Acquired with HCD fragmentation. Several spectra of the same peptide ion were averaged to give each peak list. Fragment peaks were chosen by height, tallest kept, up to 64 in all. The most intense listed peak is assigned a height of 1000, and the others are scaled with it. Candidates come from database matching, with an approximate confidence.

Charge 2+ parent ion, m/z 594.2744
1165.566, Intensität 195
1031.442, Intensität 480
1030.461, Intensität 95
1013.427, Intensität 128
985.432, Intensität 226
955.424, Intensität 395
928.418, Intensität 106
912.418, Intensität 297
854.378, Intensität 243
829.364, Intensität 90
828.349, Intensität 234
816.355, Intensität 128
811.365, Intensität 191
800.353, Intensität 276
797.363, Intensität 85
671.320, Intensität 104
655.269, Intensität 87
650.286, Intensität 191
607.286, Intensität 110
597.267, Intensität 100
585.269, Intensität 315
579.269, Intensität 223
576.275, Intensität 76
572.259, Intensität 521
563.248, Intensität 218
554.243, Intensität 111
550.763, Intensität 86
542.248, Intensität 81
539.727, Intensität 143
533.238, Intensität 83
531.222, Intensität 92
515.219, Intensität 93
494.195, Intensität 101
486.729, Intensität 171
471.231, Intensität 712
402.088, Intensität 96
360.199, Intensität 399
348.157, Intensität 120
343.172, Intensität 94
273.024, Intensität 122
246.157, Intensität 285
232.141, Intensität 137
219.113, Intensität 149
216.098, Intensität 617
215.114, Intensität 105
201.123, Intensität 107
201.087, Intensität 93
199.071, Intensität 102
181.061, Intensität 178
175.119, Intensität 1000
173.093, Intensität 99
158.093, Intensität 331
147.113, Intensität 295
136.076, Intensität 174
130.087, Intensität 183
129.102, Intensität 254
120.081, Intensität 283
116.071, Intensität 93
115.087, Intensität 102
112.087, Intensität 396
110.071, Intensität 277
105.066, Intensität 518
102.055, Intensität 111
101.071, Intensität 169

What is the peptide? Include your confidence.
SQTGFGVEQGR with a sodium ion in place of a proton (+21.982 Da) (unlocalised)
Conf.: 99%

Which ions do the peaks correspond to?
  101.071 Imm-Q
  112.087 Imm-R-NH3
  120.081 Imm-F
  158.093 y1-NH3
  175.119 y1
  199.071 b2-NH3
  215.114 y2-NH3
  216.098 b2
  232.141 y2
  343.172 y3-NH3
  360.199 y3
  486.729 y9++
  494.195 y4-NH3
  542.248 y10-NH3++
  550.763 y10++
  585.269 parent-H2O++
  650.286 y6-NH3
  797.363 y7-NH3
  800.353 a8
  828.349 b8
  829.364 b8 iso1
  854.378 y8-NH3
  955.424 y9-NH3
  985.432 a10
  1013.427 b10

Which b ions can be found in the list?
b2, b8 and b10.

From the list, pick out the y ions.
y1, y2, y3, y9 and y10.

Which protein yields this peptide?
Cation/acetate symporter ActP (actP, P32705), residues 537 to 547.